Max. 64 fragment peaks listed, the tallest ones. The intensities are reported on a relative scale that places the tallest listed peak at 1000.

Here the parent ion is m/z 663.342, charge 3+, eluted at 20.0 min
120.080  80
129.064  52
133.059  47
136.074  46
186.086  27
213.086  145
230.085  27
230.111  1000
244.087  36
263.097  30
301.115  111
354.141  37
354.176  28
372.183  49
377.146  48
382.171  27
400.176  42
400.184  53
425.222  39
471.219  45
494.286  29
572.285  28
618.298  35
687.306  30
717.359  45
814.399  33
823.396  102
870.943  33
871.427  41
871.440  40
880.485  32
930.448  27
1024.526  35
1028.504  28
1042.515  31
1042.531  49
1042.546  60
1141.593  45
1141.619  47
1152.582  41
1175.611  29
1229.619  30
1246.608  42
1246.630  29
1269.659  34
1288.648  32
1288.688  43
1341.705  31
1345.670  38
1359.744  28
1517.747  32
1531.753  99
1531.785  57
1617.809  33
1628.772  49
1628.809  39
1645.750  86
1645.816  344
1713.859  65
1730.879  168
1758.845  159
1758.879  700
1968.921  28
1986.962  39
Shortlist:
1. GAGDVAFVKHSTVFDNLPN (confidence 0.99)
Modifications: none
Chemical formula: C89H134N24O28
Calculated mass: 1986.9799 Da
Intensity explained: 71%
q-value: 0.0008
Taxon: Bos taurus
Labelled peaks: y2 = 230.11 | b17 = 1758.88 | b16 = 1645.82 | a17 = 1730.88 | y2-NH3 = 213.09 | b4 = 301.12 | b16²⁺ = 823.40 | b15 = 1531.75 | imm. F = 120.08 | b5 = 400.18 | b2 = 129.06 | a5 = 372.18 | b16-NH3 = 1628.77 | FDN internal = 377.15 | y1 = 133.06 | b8 = 717.36 | b6 = 471.22 | b12-H2O = 1152.58 | b17-NH3²⁺ = 871.43 | b17-H2O²⁺ iso1 = 871.44 | b7 = 618.30 | b13 = 1269.66 | a16 = 1617.81 | b16-H2O²⁺ = 814.40 | b17-H2O²⁺ = 870.94 | y13 = 1517.75 | y5 = 572.29 | y17²⁺ = 930.45 | b5-H2O = 382.17 | b3 = 186.09

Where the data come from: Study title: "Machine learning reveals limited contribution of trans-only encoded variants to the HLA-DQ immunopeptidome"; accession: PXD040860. Sample organism: Homo sapiens. Sample details: run type: fraction series; strain: IHW09061; material: HLA-homozygous B lymphoblastoid cells; medium: RPMI with 15% fetal bovine serum and sodium pyruvate; extract: HLA-DQ-bound peptides (SPVL3 antibody affinity eluate); fraction: RP-HPLC fraction 22. A protease was not used on the sample before the peptides were measured. The data come from TripleTOF 5600.